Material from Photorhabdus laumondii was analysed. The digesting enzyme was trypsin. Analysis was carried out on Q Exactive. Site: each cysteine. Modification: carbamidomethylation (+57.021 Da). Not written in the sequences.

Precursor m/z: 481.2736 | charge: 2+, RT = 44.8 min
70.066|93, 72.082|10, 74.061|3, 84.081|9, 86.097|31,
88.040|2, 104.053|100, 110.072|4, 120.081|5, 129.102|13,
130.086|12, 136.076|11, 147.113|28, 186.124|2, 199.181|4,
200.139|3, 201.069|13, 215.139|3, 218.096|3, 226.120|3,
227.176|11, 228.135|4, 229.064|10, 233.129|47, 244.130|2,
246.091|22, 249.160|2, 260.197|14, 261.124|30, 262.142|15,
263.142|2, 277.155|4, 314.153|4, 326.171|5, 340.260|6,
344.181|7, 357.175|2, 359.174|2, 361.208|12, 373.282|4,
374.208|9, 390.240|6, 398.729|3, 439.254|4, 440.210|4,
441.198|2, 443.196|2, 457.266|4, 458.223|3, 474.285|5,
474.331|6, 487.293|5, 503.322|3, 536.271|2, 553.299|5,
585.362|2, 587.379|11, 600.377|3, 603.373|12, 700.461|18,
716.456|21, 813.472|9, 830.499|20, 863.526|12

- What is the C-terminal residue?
  The residue is lysine (K).

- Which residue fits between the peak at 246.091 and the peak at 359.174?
  That is a gap of 113.083, so it matches leucine or isoleucine (L/I) (residue mass 113.084).

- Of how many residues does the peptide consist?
  A total of 8 residues.

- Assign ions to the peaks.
  74.061 imm T, 84.081 imm K-17, 86.097 imm L/I, 104.053 imm M, 129.102 y1-18, 130.086 y1-17, 147.113 y1, 199.181 int(II-28), 200.139 int(NL-28), 215.139 int(TI), 218.096 a2, 227.176 int(II), 228.135 int(NL), 229.064 b2-17, 246.091 b2, 260.197 y2, 326.171 int(LET-18), 344.181 int(LET), 357.175 int(NLE), 359.174 b3, 373.282 y3, 457.266 int(LETI), 458.223 int(NLET), 474.331 y4, 585.362 y5-18, 603.373 y5, 716.456 y6, 813.472 y7-17, 830.499 y7

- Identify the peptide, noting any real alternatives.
  MNLETIIK
Confidence: very strong, 99%
Runners-up: -

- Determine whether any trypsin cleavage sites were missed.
  There are none.